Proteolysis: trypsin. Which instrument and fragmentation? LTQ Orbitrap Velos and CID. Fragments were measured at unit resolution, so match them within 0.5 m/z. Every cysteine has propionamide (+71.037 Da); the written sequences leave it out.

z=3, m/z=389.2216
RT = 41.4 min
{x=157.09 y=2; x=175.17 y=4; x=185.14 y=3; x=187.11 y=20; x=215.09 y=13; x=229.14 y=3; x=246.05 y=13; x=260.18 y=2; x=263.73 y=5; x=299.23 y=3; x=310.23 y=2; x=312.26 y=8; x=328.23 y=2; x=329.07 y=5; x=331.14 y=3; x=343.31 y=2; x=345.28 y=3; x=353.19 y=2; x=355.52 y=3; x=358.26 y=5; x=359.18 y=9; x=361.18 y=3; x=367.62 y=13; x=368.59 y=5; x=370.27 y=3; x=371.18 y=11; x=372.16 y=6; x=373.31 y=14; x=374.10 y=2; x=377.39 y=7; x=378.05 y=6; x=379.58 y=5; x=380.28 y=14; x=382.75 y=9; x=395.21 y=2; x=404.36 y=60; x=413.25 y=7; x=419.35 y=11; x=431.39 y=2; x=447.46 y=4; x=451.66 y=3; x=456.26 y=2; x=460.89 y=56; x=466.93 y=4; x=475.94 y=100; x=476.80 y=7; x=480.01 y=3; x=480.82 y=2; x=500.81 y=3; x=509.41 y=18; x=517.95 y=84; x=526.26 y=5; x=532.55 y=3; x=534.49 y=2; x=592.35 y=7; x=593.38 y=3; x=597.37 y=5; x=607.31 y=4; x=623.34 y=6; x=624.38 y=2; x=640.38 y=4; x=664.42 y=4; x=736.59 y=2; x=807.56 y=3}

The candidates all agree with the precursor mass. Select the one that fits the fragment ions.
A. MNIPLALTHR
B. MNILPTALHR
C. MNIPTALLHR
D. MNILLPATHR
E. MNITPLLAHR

MNIPLALTHR, listed as A. Matched fragment ions of the b and y series: 17 for A, 11 for B, 11 for C, 10 for D and 10 for E.

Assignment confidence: 99%
Fragment assignments: 175.17 = y1, 246.05 = b2, 299.23 = y5²⁺, 312.26 = y2, 359.18 = b3, 404.36 = y7²⁺, 413.25 = y3, 456.26 = b4, 460.89 = y8²⁺, 517.95 = y9²⁺, 526.26 = y4, 597.37 = y5, 640.38 = b6, 807.56 = y7